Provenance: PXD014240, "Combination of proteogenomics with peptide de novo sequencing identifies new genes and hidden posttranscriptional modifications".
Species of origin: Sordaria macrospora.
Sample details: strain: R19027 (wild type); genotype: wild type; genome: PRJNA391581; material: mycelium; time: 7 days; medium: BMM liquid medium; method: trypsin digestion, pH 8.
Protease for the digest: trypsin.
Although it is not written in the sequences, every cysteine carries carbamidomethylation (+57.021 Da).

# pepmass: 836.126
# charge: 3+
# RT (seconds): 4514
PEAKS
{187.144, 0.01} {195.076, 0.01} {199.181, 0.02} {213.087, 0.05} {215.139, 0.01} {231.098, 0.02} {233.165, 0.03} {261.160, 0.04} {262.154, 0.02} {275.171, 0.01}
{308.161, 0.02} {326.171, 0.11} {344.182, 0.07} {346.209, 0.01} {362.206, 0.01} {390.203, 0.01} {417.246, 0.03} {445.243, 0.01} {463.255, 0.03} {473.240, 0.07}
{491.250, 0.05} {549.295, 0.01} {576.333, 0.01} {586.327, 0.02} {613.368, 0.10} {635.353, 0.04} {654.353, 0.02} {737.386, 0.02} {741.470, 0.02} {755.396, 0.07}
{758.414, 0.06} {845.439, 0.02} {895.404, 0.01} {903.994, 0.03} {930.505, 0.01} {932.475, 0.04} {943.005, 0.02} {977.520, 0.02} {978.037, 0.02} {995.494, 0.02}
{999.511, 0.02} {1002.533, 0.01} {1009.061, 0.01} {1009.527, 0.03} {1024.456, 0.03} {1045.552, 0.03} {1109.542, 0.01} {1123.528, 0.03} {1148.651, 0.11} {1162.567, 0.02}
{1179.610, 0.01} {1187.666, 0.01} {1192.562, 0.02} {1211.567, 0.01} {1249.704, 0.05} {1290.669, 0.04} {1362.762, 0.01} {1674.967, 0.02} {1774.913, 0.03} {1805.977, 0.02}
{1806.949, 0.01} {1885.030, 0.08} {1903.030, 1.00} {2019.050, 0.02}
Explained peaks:
- 275.171: y2 +QK
- 346.209: y3 +A
- 417.246: y4 +A
- 613.368: y6 +PV
- 741.470: y7 +K
- 1148.651: y10 +PFY
- 1249.704: y11 +T
- 1362.762: y12 +L
- 1805.977: y17
- 1903.030: y18 +P
- 231.098: b2 +ET
- 344.182: b3 +I
- 491.250: b4 +F
- 1045.552: b19^2
- 1885.030: y18-H2O
- 943.005: y18-H2O^2
- 213.087: b2-H2O
- 326.171: b3-H2O
- 473.240: b4-H2O
- 586.327: b5-H2O
- 463.255: a4
- 187.144: internal TI-CO
- 215.139: internal TI
- 233.165: internal IF-CO
- 261.160: internal IF
- 362.206: internal TIF
Peptide candidates:
1. ETIFLPPTGSTLTPFYKPVAAQK (confident, 99%)
Calculated monoisotopic mass: 2505.3519 Da
Intensity explained: 71%
Taxon: Sordaria macrospora
Residues the ladder does not order: E1-T2, P7-T11, P14-Y16, P18-V19, Q22-K23